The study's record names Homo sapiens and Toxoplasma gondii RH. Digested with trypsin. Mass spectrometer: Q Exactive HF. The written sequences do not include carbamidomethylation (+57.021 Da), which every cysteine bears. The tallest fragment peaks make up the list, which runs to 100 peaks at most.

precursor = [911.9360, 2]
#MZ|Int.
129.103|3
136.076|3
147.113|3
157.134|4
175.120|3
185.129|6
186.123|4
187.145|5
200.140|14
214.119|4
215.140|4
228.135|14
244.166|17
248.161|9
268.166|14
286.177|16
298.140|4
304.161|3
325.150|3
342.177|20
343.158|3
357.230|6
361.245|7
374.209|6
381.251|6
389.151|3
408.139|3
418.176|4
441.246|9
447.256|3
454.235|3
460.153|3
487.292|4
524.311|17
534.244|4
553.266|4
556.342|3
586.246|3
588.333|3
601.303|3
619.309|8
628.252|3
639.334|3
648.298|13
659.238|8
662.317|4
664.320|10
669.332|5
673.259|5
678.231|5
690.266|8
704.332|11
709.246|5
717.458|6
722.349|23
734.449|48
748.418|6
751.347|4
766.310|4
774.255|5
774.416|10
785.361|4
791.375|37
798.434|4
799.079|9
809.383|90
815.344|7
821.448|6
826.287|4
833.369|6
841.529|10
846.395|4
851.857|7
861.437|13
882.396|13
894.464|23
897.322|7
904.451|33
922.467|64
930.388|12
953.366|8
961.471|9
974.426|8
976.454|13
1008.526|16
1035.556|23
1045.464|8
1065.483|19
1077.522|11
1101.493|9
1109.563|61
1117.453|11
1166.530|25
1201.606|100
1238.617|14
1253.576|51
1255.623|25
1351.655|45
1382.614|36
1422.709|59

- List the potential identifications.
  NINVESTCMSMQAIPK 90%

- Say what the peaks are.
  y1 +K = 147.113, y2 +P = 244.166, y5 +QAI = 556.342, y7 +SM = 774.416, y9 +CM = 1065.483, y10 +T = 1166.530, y11 +S = 1253.576, y12 +E = 1382.614, b2 +NI = 228.135, b3 +N = 342.177, b4 +V = 441.246, y1-H2O = 129.103, y15-NH3 2+ = 846.395, b3-NH3 = 325.150, b5-NH3 = 553.266, a2 = 200.140
Likely co-fragmented peptide: AITIANQTNCPLYITK (2+), giving b2 = 185.129, y2 = 248.161, b3 = 286.177, y3 = 361.245, y4 = 524.311, y6 = 734.449, y9 = 1109.563, y12 = 1422.709